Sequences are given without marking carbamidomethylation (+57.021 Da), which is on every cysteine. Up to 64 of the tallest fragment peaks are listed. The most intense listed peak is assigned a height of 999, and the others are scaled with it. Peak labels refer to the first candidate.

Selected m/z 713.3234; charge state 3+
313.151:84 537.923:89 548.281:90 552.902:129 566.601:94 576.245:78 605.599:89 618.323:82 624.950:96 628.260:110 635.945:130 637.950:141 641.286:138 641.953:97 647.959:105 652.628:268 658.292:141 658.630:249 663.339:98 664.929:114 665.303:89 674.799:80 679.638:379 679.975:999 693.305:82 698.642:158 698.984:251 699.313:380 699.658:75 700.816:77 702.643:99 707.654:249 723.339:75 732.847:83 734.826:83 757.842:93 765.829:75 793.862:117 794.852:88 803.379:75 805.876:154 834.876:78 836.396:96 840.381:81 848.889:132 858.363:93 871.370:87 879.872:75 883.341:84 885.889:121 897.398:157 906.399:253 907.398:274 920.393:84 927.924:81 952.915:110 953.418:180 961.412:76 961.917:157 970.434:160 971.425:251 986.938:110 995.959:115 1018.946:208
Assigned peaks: 848.889 y15++; 906.399 y16++; 970.434 y17++; 1018.946 y18++; 679.638 y18+++; 920.393 b8; 986.938 b18++; 897.398 y16-H2O++; 961.412 y17-H2O++; 961.917 y17-NH3++; 707.654 p-NH3+++
ID: TPQDSPMYPVVPVHLDGTF with a calcium ion in place of two protons (+37.947 Da); the site is not settled
Confidence in the match: low, 40%
Alternative assignments: none of these - low, 60%

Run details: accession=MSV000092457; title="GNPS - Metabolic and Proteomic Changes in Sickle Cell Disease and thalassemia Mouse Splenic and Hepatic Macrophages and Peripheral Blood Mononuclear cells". The sample under study is from Mus musculus. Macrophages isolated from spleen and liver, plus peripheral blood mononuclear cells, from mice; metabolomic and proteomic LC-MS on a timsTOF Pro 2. Recorded for this sample: material: spleen macrophages; health: beta-thalassemia; genotype: Hbbth3/+ (heterozygous beta1/beta2 globin deletion). The digest was prepared with trypsin. The mass spectrometer used for acquisition was timsTOF Pro 2.